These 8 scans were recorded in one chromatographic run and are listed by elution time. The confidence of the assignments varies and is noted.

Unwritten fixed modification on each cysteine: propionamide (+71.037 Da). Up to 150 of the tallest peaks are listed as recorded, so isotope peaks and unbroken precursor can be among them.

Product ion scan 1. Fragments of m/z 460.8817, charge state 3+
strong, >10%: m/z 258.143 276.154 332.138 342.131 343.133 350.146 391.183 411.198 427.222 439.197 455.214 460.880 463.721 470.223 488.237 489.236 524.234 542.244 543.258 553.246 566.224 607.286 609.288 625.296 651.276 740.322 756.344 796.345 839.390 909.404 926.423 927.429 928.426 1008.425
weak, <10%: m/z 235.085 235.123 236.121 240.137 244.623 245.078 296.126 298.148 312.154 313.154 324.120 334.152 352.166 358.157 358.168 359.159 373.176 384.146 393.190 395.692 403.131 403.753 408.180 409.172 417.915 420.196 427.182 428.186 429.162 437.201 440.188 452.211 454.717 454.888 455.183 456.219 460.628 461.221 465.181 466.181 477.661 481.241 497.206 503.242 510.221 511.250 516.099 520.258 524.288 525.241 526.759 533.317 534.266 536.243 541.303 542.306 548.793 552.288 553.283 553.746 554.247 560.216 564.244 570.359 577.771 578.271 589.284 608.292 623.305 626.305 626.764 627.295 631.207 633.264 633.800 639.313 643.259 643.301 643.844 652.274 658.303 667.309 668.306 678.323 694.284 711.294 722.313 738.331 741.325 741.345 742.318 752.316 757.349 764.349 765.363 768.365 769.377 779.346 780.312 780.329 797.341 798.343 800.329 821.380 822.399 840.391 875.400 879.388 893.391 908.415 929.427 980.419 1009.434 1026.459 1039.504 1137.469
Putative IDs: {"PEDISVDHPDEK": "very strong"}
Theoretical neutral mass: 1379.6205 Da
Error: +2.0 ppm
Peak assignments: 244.623 [y4^2], 245.078 [ED internal], 258.143 [y2-18], 276.154 [y2], 313.154 [y5^2], 324.120 [b3-18], 342.131 [b3], 343.133 [b3 M+1], 350.146 [DHP internal], 373.176 [y3-18], 391.183 [y3], 411.198 [y7-18^2], 420.196 [y7^2], 427.222 [a4], 437.201 [b4-18], 439.197 [SVDH internal], 454.717 [y8-18^2], 455.214 [b4], 456.219 [b4 M+1], 460.880 [p^3], 463.721 [y8^2], 470.223 [y4-18], 488.237 [y4], 489.236 [y4 M+1], 511.250 [y9-18^2], 520.258 [y9^2], 524.234 [b5-18], 525.241 [b5-18 M+1], 542.244 [b5], 553.246 [b10^2], 553.746 [b10^2 M+1], 554.247 [b10^2 M+2], 577.771 [y10^2], 607.286 [y5-18], 608.292 [y5-18 M+1], 623.305 [b6-18], 625.296 [y5], 626.305 [y5 M+1], 722.313 [y6-18], 738.331 [b7-18], 740.322 [y6], 741.325 [y6 M+1], 756.344 [b7], 757.349 [b7 M+1], 821.380 [y7-18], 839.390 [y7], 840.391 [y7 M+1], 875.400 [b8-18], 893.391 [b8], 908.415 [y8-18], 909.404 [y8-17], 926.423 [y8], 927.429 [y8 M+1], 928.426 [y8 M+2], 929.427 [y8 M+3], 1039.504 [y9]

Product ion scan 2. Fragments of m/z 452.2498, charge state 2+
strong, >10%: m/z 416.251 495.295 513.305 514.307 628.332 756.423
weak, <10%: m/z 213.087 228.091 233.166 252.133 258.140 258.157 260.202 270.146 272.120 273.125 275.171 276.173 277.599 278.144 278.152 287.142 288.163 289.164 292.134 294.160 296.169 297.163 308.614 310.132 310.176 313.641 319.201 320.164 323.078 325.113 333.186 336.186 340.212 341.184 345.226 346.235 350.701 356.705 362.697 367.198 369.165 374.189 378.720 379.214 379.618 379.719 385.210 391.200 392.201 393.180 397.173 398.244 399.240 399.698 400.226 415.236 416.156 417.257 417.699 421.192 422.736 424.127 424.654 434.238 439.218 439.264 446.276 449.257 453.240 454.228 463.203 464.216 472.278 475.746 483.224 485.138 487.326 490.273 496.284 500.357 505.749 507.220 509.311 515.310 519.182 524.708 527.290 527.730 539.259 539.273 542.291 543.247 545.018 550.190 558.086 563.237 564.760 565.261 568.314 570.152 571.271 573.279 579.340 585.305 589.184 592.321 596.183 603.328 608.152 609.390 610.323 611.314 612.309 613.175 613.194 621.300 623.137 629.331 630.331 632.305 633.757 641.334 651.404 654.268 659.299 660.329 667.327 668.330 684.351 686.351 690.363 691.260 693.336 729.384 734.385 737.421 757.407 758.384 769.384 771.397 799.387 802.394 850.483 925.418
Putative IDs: {"FKDPPTAK": "very strong"}
Theoretical neutral mass: 902.4862 Da
Error: -1.2 ppm
Peak assignments: 213.087 [DP internal], 252.133 [PTA-18 internal], 258.157 [b2-18], 270.146 [PTA internal], 276.173 [b2], 319.201 [y3], 341.184 [KDP internal], 367.198 [PPTA internal], 378.720 [y7^2], 391.200 [b3], 398.244 [y4-18], 416.251 [y4], 417.257 [y4 M+1], 495.295 [y5-18], 496.284 [y5-17], 513.305 [y5], 514.307 [y5 M+1], 515.310 [y5 M+2], 585.305 [b5], 610.323 [y6-18], 611.314 [y6-17], 628.332 [y6], 629.331 [y6 M+1], 630.331 [y6 M+2], 668.330 [b6-18], 686.351 [b6], 756.423 [y7]

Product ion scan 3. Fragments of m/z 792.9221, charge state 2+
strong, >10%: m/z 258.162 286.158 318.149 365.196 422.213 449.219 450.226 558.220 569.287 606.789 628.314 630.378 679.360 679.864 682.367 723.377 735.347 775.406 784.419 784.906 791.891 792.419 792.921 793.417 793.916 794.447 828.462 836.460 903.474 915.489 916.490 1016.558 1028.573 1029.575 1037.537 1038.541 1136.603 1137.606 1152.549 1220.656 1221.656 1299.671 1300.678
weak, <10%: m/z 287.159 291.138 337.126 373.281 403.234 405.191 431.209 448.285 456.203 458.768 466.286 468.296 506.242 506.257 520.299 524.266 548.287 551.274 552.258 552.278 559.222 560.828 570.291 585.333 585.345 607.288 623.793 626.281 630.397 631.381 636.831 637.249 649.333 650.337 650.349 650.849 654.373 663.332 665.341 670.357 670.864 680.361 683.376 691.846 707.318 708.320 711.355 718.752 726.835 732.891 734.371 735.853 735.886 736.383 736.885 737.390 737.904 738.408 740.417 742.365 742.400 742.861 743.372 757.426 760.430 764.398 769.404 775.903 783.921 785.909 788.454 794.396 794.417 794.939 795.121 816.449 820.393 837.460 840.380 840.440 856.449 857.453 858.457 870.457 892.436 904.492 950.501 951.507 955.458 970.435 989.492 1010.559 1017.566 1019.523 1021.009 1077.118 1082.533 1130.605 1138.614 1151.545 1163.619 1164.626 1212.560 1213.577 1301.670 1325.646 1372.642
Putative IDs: {"INHGFLSADQQ(deam)LIK": "weak", "INHGFLSADQ(deam)QLIK": "weak"}
These differ only in where the modification sits.
Peak assignments for the first candidate: 365.196 [b3], 373.281 [y3], 405.191 [b4-17], 422.213 [b4], 456.203 [NHGF internal], 551.274 [b5-18], 552.258 [b5-17], 569.287 [b5], 570.291 [b5 M+1], 606.789 [b11^2], 607.288 [b11^2 M+1], 630.378 [y5], 631.381 [y5 M+1], 654.373 [a6], 663.332 [b12^2], 665.341 [b6-17], 670.357 [y12-18^2], 670.864 [y12-18^2 M+1], 679.360 [y12^2], 679.864 [y12^2 M+1], 680.361 [y12^2 M+2], 682.367 [b6], 683.376 [b6 M+1], 711.355 [b13-17^2], 736.383 [y13^2], 736.885 [y13^2 M+1], 737.390 [y13^2 M+2], 769.404 [b7], 783.921 [p-18^2], 784.419 [p-17^2], 792.921 [p^2], 793.417 [p^2 M+1], 793.916 [p^2 M+2], 794.417 [p^2 M+3], 816.449 [y7], 840.440 [b8], 903.474 [y8], 955.458 [b9], 1016.558 [y9], 1017.566 [y9 M+1], 1163.619 [y10], 1164.626 [y10 M+1], 1212.560 [b11], 1220.656 [y11], 1221.656 [y11 M+1], 1325.646 [b12]

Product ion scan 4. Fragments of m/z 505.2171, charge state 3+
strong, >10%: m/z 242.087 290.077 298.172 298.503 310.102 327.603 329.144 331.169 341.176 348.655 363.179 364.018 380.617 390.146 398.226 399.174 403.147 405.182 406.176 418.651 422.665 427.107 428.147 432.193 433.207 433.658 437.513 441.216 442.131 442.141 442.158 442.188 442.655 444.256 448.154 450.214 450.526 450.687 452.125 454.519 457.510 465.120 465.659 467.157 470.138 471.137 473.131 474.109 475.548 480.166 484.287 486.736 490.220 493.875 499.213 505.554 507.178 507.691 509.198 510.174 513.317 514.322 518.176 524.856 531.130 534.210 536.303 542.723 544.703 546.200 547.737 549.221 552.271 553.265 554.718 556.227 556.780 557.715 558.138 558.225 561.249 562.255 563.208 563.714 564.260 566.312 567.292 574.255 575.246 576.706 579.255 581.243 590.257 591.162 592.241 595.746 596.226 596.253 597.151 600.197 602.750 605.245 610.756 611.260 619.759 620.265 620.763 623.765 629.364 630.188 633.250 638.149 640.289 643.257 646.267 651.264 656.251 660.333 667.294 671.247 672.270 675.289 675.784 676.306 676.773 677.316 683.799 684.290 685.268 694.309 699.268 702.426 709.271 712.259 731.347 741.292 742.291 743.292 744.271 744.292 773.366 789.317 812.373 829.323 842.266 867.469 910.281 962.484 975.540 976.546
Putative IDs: {"FQLLEGPPESMGR plus an iron(III) ion in place of three protons (+52.911 Da), site not determined": "strong"}
Peak assignments: 363.179 [y3], 450.214 [y4], 484.287 [b4-18], 499.213 [p-18^3], 561.249 [y5-18], 563.208 [y10^2], 579.255 [y5], 610.756 [y11-18^2], 619.759 [y11^2], 620.265 [y11^2 M+1], 620.763 [y11^2 M+2], 676.306 [y6], 677.316 [y6 M+1], 683.799 [y12^2], 741.292 [b6], 773.366 [y7], 812.373 [y8-18]

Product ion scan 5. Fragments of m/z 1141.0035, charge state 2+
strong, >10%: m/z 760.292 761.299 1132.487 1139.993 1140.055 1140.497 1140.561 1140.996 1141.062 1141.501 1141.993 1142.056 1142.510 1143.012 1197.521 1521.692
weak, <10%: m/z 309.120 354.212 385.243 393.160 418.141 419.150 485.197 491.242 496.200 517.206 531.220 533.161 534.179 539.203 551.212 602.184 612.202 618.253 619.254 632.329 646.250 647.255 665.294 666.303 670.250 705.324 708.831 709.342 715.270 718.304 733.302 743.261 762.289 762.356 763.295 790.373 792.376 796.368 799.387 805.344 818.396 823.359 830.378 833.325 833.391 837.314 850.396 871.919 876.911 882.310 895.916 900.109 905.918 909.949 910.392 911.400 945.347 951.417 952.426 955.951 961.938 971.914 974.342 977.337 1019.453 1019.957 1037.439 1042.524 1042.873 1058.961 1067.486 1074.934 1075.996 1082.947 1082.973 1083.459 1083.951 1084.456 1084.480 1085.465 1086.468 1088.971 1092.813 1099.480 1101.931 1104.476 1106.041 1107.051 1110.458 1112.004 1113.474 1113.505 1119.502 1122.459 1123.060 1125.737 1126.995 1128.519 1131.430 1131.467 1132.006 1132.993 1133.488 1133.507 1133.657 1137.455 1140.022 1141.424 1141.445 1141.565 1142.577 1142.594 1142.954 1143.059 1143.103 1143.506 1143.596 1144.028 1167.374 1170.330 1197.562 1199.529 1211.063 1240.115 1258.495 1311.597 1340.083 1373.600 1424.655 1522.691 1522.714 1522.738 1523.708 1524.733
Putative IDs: {"NECDLNPNICLSGTCENTK": "very strong"}
Theoretical neutral mass: 2279.9821 Da
Error: +4.5 ppm
Peak assignments: 418.141 [b3], 491.242 [y4], 517.206 [CDLN internal], 533.161 [b4], 618.253 [a5], 619.254 [a5 M+1], 646.250 [b5], 647.255 [b5 M+1], 665.294 [y5], 743.261 [b6-17], 760.292 [b6], 761.299 [b6 M+1], 805.344 [y7-18], 823.359 [y7], 910.392 [y8], 911.400 [y8 M+1], 1019.453 [y17^2], 1019.957 [y17^2 M+1], 1084.480 [b9], 1132.006 [p-18^2], 1132.487 [p-17^2], 1132.993 [p-17^2 M+1], 1133.488 [p-17^2 M+2], 1140.996 [p^2], 1197.521 [y10], 1258.495 [b10], 1424.655 [y12], 1521.692 [y13], 1522.691 [y13 M+1]

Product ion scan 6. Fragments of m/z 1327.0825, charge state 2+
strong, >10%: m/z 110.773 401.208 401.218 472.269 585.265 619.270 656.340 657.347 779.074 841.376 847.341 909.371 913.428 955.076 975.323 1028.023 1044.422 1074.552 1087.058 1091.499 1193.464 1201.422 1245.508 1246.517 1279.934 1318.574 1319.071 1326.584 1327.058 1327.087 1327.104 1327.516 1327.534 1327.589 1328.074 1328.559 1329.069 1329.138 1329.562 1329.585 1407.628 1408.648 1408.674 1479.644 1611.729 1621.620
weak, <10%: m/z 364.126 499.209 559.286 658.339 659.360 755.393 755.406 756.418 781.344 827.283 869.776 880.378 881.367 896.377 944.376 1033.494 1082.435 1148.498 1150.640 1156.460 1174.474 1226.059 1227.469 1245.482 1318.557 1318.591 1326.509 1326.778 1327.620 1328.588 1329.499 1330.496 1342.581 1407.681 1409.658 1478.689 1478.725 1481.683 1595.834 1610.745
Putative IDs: {"YADIESSNYMAPYDN(deam)YVPSAPER": "strong"}
Theoretical neutral mass: 2652.1326 Da
Error: +6.7 ppm
Peak assignments: 401.218 [y3], 559.286 [y5], 656.340 [y6], 657.347 [y6 M+1], 755.406 [y7], 880.378 [b8], 1033.494 [y9], 1156.460 [b10-18], 1174.474 [b10], 1245.508 [b11], 1246.517 [b11 M+1], 1318.557 [p-17^2], 1327.087 [p^2], 1342.581 [b12], 1408.648 [y12], 1409.658 [y12 M+1], 1610.745 [y14]

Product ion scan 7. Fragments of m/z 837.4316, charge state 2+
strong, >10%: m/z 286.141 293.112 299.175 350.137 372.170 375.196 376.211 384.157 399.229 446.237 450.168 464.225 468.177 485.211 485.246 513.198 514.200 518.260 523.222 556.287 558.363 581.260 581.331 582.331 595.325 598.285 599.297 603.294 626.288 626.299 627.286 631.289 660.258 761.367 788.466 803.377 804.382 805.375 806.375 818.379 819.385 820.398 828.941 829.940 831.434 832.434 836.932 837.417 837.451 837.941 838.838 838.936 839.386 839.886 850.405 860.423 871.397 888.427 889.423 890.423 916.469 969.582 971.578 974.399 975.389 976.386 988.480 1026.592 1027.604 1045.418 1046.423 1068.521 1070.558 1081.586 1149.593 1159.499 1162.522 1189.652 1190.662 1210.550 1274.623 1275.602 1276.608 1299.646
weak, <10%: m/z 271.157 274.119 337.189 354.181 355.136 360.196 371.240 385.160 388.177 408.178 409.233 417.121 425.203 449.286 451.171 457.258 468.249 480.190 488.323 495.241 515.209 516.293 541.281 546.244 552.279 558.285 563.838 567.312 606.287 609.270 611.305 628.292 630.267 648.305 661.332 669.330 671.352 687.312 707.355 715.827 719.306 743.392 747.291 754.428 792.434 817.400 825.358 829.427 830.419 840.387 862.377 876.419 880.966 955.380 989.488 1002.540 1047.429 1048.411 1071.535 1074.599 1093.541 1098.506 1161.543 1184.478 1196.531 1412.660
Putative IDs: {"VDAILCVAGGWAGGN(deam)AK": "weak"}
Peak assignments: 286.141 [b3], 399.229 [b4], 518.260 [y6], 687.312 [y7-17], 761.367 [y8], 818.379 [y9], 819.385 [y9 M+1], 889.423 [y10], 890.423 [y10 M+1], 988.480 [y11], 989.488 [y11 M+1], 1162.522 [y12], 1275.602 [y13], 1276.608 [y13 M+1]

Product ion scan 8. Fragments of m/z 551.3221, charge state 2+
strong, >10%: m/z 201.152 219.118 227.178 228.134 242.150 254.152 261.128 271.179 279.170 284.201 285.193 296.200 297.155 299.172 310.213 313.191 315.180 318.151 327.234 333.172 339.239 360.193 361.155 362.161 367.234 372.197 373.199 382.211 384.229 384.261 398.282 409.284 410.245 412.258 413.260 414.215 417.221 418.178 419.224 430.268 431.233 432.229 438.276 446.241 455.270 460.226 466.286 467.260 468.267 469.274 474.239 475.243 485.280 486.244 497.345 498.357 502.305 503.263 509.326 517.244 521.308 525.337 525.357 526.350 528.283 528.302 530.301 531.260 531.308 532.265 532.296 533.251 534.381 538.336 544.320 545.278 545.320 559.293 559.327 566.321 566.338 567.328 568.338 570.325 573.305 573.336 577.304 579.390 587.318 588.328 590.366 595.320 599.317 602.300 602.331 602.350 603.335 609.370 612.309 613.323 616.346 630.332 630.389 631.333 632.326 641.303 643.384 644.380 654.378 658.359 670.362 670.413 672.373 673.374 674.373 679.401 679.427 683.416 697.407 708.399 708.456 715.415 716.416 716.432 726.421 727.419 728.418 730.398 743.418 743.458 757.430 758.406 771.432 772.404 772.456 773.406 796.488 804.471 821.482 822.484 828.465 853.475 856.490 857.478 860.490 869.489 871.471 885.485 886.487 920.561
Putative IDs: {"GAIIGLM(ox)VGGVV": "very strong"}
Theoretical neutral mass: 1100.6264 Da
Error: +3.0 ppm
Peak assignments: 242.150 [b3], 384.261 [a5], 412.258 [b5], 413.260 [b5 M+1], 430.268 [y5], 497.345 [a6], 525.337 [b6], 577.304 [y6], 644.380 [a7], 672.373 [b7], 673.374 [b7 M+1], 674.373 [b7 M+2], 771.432 [b8], 796.488 [y9-64], 821.482 [b10-64], 822.484 [b10-64 M+1], 828.465 [b9], 860.490 [y9], 885.485 [b10], 886.487 [b10 M+1], 920.561 [b11-64]

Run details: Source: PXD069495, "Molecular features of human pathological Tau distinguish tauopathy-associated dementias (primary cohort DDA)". The sample was obtained from Homo sapiens. Peptides were generated by digestion with trypsin. Data acquired on timsTOF Pro.